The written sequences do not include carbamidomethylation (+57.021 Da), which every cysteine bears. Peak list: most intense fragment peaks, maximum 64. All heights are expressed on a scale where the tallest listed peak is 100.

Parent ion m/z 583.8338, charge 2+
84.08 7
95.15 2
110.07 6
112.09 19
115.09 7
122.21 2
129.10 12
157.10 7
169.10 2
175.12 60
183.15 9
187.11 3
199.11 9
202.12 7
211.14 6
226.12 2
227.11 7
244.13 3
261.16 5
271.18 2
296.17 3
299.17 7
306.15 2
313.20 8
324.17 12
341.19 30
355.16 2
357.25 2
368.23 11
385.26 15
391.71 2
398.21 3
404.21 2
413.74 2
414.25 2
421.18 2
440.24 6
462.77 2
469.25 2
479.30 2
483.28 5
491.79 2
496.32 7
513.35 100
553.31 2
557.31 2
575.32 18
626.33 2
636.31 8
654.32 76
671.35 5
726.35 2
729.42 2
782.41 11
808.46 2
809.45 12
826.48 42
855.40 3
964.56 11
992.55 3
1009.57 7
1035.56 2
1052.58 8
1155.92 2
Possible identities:
1. PSRPTDKPLR - firm
Calculated mass: 1165.6568 Da
Error: -3.2 ppm
Matched intensity: 83%
Backbone bonds with an ion: 7 of 9
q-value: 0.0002
Protein's organism: Saccharomyces cerevisiae
Order taken from the database: P1-S2, T5-D6
Annotation: 84.08 K-NH3 immonium | 112.09 R-NH3 immonium | 157.10 a2 | 175.12 y1 | 183.15 int. PL-CO | 199.11 int. PT | 211.14 int. PL | 244.13 int. DK | 271.18 y2-NH3 | 313.20 a3 | 324.17 b3-NH3 | 341.19 b3 | 368.23 y3-NH3 | 385.26 y3 | 391.71 b7 2+ | 413.74 y7 2+ | 440.24 b8 2+ | 483.28 y8-NH3 2+ | 491.79 y8 2+ | 496.32 y4-NH3 | 513.35 y4 | 575.32 precursor-NH3 2+ | 626.33 a6 | 636.31 b6-H2O | 654.32 b6 | 729.42 y6 | 782.41 b7 | 808.46 y7-H2O | 809.45 y7-NH3 | 826.48 y7 | 964.56 y8-H2O | 992.55 b9 | 1052.58 y9-NH3

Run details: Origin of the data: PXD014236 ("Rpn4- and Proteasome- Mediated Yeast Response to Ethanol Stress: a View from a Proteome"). The sample derives from Saccharomyces cerevisiae. Baker's yeast strains (wild type, RPN4 deletion, and reduced-proteasome PRE1 promoter mutant) were exposed briefly to ethanol. The proteomes were compared to see how the ubiquitin-proteasome system and Rpn4 shape the ethanol stress response. Sample details: medium: YPD. Cleavage enzyme: trypsin. Mass spectrometer used: Q Exactive HF.